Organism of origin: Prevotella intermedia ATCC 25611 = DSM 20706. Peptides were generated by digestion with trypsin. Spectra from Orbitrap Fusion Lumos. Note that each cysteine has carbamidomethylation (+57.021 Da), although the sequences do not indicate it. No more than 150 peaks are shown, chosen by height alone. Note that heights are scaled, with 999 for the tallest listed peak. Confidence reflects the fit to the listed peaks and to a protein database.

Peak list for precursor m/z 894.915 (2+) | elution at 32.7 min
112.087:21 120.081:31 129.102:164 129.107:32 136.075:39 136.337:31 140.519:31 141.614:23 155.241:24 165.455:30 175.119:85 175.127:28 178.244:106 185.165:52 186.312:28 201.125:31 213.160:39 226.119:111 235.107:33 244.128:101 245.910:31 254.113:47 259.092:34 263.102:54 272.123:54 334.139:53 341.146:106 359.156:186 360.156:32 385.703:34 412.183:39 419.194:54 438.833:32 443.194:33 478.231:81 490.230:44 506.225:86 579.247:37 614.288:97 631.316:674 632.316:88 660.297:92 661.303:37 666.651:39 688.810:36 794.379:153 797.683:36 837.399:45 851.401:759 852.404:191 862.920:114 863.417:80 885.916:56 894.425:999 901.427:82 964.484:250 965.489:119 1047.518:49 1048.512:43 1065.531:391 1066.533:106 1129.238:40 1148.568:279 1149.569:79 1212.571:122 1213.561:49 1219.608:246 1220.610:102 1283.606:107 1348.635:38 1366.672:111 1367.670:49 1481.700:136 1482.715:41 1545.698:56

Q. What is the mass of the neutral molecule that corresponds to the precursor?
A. 1787.815 Da [(m/z − 1.00728) × 2].

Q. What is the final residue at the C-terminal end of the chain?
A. R, arginine.

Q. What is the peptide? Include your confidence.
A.
  DKDFAM(+15.99)TIGYPGSTNR (99%)

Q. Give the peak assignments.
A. 851.40 (y8); 631.32 (y6); 1065.53 (y10); 1148.57 (y11-64); 964.48 (y9); 1219.61 (y12-64); 852.40 (y8 isotope); 359.16 (b3); 794.38 (y7); 1481.70 (y14-64); 1212.57 (y11); 965.49 (y9 isotope); 862.92 (parent-64^2+); 226.12 (b2-18); 1366.67 (y13-64); 1283.61 (y12); 1066.53 (y10 isotope); 341.15 (b3-18); 1220.61 (y12-64 isotope); 244.13 (b2); 614.29 (y6-17); 660.30 (b6-64); 632.32 (y6 isotope); 506.23 (b4); 175.12 (y1); 478.23 (a4); 863.42 (parent-64^2+ isotope); 1149.57 (y11-64 isotope); 1545.70 (y14); 885.92 (parent-18^2+); 419.19 (internal M(+15.99)TIG); 263.10 (internal DF); 334.14 (internal DFA); 1367.67 (y13-64 isotope); 1047.52 (y10-18); 837.40 (y15^2+); 1482.72 (y14-64 isotope); 136.08 (Y immonium); 661.30 (b6-64 isotope); 235.11 (internal DF-28); 360.16 (b3 isotope); 120.08 (F immonium); 112.09 (R-17 immonium)

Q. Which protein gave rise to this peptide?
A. Dipeptidyl-peptidase (CTM59_08010, A0A2M8TJI1), residues 260 to 275; the same sequence is also encoded elsewhere (other genes: 13).

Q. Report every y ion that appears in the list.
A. y1, y6, y7, y8, y9, y10, y11, y12, y14 and y15.